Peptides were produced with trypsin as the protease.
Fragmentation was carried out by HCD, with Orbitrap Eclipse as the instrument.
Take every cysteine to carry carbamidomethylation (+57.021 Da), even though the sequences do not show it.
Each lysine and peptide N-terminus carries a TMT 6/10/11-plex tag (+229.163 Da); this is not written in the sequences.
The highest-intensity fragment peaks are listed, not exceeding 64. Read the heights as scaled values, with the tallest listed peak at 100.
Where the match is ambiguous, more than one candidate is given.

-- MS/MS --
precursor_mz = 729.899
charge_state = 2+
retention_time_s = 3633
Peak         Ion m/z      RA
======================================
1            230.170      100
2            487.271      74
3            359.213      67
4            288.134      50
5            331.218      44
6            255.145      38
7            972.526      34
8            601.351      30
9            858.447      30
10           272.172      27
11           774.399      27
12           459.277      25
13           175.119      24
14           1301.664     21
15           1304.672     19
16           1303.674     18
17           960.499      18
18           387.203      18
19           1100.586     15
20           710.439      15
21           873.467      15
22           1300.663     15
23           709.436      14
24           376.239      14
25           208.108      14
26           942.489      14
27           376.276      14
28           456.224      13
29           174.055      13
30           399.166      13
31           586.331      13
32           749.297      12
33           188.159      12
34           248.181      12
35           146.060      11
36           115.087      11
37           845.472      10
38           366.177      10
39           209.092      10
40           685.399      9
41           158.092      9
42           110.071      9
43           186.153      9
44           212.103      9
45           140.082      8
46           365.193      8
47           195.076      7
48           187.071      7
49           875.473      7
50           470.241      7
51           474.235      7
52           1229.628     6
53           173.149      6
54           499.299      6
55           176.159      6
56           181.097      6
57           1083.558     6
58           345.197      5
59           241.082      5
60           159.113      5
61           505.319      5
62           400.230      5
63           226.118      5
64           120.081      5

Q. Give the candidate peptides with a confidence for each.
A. EQPW[+3.9949]VSVQPR
Confidence: good, 90%

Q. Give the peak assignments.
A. y1-NH3 = 158.092; y1 = 175.119; int QP = 226.118; cleaved tag = 230.170; y2-NH3 = 255.145; y2 = 272.172; int PW[+3.9949] = 288.134; a1 = 331.218; b1 = 359.213; int PW[+3.9949]V = 387.203; y3 = 400.230; a2 = 459.277; b2-NH3 = 470.241; int PW[+3.9949]VS = 474.235; b2 = 487.271; y4 = 499.299; y5 = 586.331; y6 = 685.399; b4 = 774.399; a5 = 845.472; y7-NH3 = 858.447; b5 = 873.467; y7 = 875.473; b6-H2O = 942.489; b6 = 960.499; y8 = 972.526; y9-NH3 = 1083.558; y9 = 1100.586

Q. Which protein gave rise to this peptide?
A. Cytoplasmic dynein 1 heavy chain 1 (Dync1h1, Q9JHU4), residues 1346 to 1355.